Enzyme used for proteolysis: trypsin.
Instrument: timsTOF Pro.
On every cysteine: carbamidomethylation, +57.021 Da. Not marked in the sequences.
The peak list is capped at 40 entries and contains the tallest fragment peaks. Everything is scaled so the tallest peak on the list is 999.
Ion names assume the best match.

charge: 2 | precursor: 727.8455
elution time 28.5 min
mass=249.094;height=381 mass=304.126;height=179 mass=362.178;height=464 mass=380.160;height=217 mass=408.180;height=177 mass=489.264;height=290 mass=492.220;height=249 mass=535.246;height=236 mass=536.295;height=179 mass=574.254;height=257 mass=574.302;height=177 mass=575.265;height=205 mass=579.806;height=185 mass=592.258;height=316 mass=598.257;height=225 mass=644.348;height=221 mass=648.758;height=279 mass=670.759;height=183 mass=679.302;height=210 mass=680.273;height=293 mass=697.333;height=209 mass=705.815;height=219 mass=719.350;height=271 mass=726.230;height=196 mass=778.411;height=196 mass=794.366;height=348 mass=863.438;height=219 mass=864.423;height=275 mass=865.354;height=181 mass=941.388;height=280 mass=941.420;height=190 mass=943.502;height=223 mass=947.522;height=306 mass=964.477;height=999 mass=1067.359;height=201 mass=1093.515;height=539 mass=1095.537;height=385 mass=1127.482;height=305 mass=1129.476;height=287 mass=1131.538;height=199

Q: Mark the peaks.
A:
249.09 → b2
362.18 → b3
574.25 → b5-H2O
574.30 → y5
592.26 → b5
679.30 → b6
863.44 → y8
964.48 → y9
1093.52 → y10

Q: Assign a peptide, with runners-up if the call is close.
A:
1. [-17.0265]-QHIETSTTGWVGR (confidence 99%)

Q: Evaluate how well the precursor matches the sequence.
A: The error is -12.7 ppm, given a calculated m/z of 727.8548.

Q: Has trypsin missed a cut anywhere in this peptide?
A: Count: 0.